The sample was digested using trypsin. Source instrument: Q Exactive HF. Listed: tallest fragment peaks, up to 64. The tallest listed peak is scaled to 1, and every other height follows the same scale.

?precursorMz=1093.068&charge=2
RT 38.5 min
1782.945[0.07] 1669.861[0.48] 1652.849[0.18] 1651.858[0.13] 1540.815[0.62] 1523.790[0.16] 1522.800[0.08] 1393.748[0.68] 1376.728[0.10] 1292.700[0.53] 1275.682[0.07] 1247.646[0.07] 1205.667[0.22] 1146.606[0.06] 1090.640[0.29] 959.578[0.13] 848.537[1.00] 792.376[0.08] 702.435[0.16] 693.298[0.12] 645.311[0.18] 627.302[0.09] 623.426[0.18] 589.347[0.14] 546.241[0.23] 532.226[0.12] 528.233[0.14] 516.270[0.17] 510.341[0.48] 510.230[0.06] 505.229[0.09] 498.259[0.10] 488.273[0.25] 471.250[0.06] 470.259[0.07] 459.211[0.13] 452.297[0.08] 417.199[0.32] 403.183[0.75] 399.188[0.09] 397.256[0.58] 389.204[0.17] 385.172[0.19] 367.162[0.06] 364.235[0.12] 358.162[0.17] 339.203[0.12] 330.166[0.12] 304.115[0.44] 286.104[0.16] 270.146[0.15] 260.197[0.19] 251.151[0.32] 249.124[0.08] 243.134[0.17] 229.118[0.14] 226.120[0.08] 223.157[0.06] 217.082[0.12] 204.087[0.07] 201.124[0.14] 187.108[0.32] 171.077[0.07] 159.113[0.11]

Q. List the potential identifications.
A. VSTDIEFTSDNQPQILHLK - very high, 99%

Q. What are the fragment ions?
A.
159.113,a2
187.108,b2
201.124,int DI-CO
217.082,int TD
223.157,int LH-CO
226.120,int QP
229.118,int DI
243.134,int IE
249.124,int FT
251.151,int LH
260.197,y2
270.146,b3-H2O
286.104,int STD-H2O
304.115,int STD
330.166,int TDI
339.203,int PQI
358.162,int DIE
364.235,int ILH
385.172,b4-H2O
397.256,y3
403.183,b4
417.199,int STDI
459.211,int TDIE
488.273,a5
498.259,b5-H2O
505.229,int DIEF
510.341,y4
516.270,b5
589.347,int PQILH
623.426,y5
627.302,b6-H2O
645.311,b6
702.435,int PQILHL
792.376,b7
848.537,y7
959.578,y8-NH3
1090.640,y9
1205.667,y10
1275.682,y11-NH3
1292.700,y11
1376.728,y12-NH3
1393.748,y12
1522.800,y13-H2O
1523.790,y13-NH3
1540.815,y13
1651.858,y14-H2O
1652.849,y14-H2O isotope
1669.861,y14
1782.945,y15

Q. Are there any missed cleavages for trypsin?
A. No.

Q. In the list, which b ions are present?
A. b2, b4, b5, b6 and b7.